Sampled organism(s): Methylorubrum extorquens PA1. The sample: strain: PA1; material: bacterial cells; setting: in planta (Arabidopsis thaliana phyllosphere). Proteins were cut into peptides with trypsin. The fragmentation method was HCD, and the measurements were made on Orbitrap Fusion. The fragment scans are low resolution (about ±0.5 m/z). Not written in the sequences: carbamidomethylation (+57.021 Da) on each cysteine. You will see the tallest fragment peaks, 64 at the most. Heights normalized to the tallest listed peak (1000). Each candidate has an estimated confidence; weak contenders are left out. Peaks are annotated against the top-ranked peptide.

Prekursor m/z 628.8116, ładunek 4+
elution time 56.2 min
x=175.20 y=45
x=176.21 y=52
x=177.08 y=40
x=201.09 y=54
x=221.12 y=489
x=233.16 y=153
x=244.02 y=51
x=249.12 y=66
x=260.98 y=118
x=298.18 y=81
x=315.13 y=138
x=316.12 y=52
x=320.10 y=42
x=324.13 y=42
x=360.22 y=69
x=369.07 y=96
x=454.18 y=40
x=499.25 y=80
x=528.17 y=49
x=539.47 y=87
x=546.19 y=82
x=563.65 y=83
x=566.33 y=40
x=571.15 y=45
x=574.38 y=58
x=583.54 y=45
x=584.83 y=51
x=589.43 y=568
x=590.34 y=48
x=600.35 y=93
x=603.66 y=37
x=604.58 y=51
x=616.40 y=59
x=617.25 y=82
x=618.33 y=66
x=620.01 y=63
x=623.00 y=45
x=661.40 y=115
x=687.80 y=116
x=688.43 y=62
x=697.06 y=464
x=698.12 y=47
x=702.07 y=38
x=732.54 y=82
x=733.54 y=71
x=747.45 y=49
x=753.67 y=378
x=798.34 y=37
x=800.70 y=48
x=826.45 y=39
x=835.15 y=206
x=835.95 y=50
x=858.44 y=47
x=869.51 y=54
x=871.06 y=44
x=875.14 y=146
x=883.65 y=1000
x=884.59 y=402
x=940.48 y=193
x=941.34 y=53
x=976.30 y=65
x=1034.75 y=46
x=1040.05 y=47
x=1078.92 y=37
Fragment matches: [(175.20, "y1"), (221.12, "a2"), (249.12, "b2"), (320.10, "b3"), (360.22, "y3"), (539.47, "y10^2+"), (546.19, "b5-NH3"), (574.38, "y5"), (589.43, "y16^3+"), (616.40, "b6-H2O"), (617.25, "b6-NH3"), (661.40, "y12^2+"), (687.80, "y13-H2O^2+ or y19-H2O^3+"), (697.06, "y13^2+"), (732.54, "y7"), (747.45, "b7"), (753.67, "y14^2+"), (835.15, "y15^2+"), (869.51, "y8"), (883.65, "y16^2+"), (940.48, "y9"), (941.34, "y9 iso1"), (1040.05, "y19^2+")]
Shortlist:
1) TFANEALPYIADEHAHSATLANR - confident, 99%
Formula: C110H166N32O36
Calculated monoisotopic mass: 2511.2142 Da
Error: +1.2 ppm
Explained intensity: 60%
Observed mass: 2511.217 Da